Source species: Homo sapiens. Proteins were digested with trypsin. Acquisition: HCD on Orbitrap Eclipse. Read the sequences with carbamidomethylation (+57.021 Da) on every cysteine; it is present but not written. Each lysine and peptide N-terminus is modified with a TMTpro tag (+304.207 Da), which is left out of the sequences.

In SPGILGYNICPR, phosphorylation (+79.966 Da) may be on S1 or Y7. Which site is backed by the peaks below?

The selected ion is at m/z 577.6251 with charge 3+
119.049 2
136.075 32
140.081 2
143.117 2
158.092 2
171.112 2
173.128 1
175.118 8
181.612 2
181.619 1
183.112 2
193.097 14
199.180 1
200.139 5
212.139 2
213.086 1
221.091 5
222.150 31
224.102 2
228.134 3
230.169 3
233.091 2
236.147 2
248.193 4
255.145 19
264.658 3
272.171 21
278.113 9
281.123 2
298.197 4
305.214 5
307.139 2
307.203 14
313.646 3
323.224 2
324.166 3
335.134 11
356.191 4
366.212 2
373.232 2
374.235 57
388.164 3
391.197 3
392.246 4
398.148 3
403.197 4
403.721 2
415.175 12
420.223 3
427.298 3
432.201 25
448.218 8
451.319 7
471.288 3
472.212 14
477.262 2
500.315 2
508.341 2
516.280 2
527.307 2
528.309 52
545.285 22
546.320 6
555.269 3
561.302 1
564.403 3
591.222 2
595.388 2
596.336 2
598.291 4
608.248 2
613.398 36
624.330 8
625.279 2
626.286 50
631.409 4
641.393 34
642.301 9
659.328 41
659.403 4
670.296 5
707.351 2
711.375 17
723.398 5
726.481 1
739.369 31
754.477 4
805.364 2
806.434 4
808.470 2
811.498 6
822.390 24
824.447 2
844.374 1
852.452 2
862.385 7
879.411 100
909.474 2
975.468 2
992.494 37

The site of modification is S1; the peptide is S(ph)PGILGYNICPR. There is a fit between b3 at 626.286, y7 at 879.411 and y8 at 992.494 and S1, and none between b3 at 626.286, y7 at 879.411 and y8 at 992.494 and Y7.

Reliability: very high
Matched peaks: [(175.118, "y1 +R"), (272.171, "y2 +P"), (432.201, "y3 +C"), (545.285, "y4 +I"), (659.328, "y5 +N"), (822.390, "y6 +Y"), (879.411, "y7 +G"), (992.494, "y8 +L"), (472.212, "b1 +S(ph)"), (626.286, "b3 +PG"), (739.369, "b4 +I"), (852.452, "b5 +L"), (909.474, "b6 +G"), (158.092, "y1-NH3"), (255.145, "y2-NH3"), (415.175, "y3-NH3"), (642.301, "y5-NH3"), (805.364, "y6-NH3"), (862.385, "y7-NH3"), (975.468, "y8-NH3"), (471.288, "b2-H3PO4"), (528.309, "b3-H3PO4"), (641.393, "b4-H3PO4"), (754.477, "b5-H3PO4"), (811.498, "b6-H3PO4"), (598.291, "a3"), (711.375, "a4"), (143.117, "internal-GI-CO"), (171.112, "internal-GI"), (193.097, "internal-GY-CO"), (200.139, "internal-NI-CO"), (221.091, "internal-GY"), (228.134, "internal-NI"), (278.113, "internal-YN"), (335.134, "internal-GYN"), (388.164, "internal-NIC"), (391.197, "internal-YNI"), (448.218, "internal-LGYN"), (136.075, "imm. Y"), (305.214, "tag ion")]